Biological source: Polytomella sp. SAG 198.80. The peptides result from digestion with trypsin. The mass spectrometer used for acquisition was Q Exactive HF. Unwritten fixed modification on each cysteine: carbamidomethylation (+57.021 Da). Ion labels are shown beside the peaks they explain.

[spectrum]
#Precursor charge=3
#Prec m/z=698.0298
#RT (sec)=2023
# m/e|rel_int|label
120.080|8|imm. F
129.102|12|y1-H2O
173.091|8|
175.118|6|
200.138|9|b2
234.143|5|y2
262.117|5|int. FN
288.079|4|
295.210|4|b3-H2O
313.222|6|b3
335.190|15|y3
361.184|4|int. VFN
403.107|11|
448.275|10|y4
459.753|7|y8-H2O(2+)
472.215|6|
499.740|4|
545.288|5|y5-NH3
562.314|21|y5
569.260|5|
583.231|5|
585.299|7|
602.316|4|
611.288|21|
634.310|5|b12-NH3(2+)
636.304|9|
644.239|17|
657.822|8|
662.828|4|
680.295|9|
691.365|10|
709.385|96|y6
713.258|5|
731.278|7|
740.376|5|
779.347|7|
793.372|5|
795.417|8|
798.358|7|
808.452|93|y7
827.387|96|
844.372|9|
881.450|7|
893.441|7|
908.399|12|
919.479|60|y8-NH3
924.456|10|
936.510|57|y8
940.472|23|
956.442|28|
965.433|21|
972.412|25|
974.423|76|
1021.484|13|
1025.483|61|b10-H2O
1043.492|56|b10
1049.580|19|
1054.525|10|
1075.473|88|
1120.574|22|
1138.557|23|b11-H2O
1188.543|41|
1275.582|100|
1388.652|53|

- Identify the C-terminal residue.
  That is lysine (K).

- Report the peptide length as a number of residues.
  It contains 19 residues.

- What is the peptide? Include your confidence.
  AKLPDSTNESLQVFNLTSK
Probability correct: 99%
Likely interfering peptide: AEDDGDVLSLTFESPSHDR (3+, m/z 697.31): y1 175.118, y5 611.288, y8 974.423, y9 1075.473, y11 1275.582